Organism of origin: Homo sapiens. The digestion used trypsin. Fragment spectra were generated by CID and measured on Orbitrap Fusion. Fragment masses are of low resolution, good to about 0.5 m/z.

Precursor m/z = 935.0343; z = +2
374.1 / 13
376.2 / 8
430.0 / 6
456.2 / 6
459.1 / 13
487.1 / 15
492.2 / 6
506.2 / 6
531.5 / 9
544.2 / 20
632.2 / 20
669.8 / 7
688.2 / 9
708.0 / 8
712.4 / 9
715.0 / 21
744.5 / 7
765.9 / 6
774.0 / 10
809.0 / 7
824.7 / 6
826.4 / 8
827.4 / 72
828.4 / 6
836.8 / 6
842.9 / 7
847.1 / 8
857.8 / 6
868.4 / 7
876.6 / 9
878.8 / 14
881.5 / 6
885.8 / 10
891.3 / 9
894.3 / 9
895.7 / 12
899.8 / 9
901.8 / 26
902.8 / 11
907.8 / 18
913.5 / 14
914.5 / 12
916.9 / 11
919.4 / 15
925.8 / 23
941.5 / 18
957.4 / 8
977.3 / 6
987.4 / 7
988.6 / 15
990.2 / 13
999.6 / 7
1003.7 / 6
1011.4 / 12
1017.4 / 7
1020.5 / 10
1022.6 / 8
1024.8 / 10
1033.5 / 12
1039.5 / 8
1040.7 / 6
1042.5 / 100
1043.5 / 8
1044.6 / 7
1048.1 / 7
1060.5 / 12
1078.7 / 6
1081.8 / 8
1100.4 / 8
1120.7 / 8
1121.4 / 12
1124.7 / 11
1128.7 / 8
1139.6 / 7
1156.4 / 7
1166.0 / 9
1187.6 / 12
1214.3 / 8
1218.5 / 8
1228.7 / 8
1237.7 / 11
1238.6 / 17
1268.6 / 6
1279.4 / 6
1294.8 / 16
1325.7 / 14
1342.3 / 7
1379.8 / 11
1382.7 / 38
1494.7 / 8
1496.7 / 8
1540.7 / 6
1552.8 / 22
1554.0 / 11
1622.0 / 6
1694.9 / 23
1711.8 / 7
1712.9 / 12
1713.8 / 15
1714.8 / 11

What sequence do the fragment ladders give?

A neutral mass of 1868.054 Da follows from the precursor at m/z 935.0343 with charge 2+.

Take water plus a proton (19.018) as the start and read the y series from the C-terminus:
y(n) 632.2: +613.2 = a gap of unknown composition
y(n) 1042.5: +410.3 = a gap of unknown composition
y(n) 1228.7: +186.2 = a gap, perhaps W, or A + D, or E + G, or S + V
y(n) 1325.7: +97.0 = P
y(n) 1382.7: +57.0 = G
y(n) 1552.8: +170.1 = a gap, perhaps A + V, or G + L/I
How far from the last y ion to MH+? 316.3 = S with the terminal +229.16

b series, read from the N-terminus, starting from a proton (1.007):
b2 374.1: +373.1 = a gap, perhaps G + S, after taking off the terminal +229.16
b3 487.1: +113.0 = L/I
b4 544.2: +57.1 = G
b6 712.4: +168.2 = a gap, perhaps A + P
b7 827.4: +115.0 = D
b9 1011.4: +184.0 = a gap, perhaps A + L/I, or P + S
b10 1124.7: +113.3 = L/I
b11 1237.7: +113.0 = L/I
b12 1294.8: +57.1 = G
b14 1494.7: +199.9 = a gap, perhaps A + E, or L/I + S, or T + V
b16 1694.9: +200.2 = a gap, perhaps A + E, or L/I + S, or T + V
Delta (MH+ - H2O - last b): 156.2 = R

From b 374.1, y 1552.8 and the neutral mass: 56.8 = G
From b 712.4, y 1228.7 and the neutral mass: 71.0 = A

These singly charged ions give only part of the sequence: (+229.16)-SGLGPAD[184.0]LLG[199.9][200.2]R. L is written for L/I.

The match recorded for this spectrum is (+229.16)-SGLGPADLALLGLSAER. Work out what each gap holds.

Gap 184.0 -> LA (184.121)
Gap 199.9 -> LS (200.116)
Gap 200.2 -> AE (200.080)
Peptide mass: 1868.057 Da (calculated).

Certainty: 0.99
Fragment ions:
* 1042.5 = y10
* 827.4 = b7
* 1382.7 = y14
* 1694.9 = b16
* 925.8 = p-H2O 2+
* 1552.8 = y16
* 632.2 = y6
* 544.2 = b4
* 1294.8 = b12
* 487.1 = b3
* 1325.7 = y13
* 459.1 = a3
* 374.1 = b2
* 1011.4 = b9
* 1237.7 = b11
* 1124.7 = b10
* 1554.0 = y16 13C
* 712.4 = b6
* 1043.5 = y10 13C
* 1228.7 = y12
* 1494.7 = b14
* 1139.6 = y11-H2O
* 828.4 = b7 13C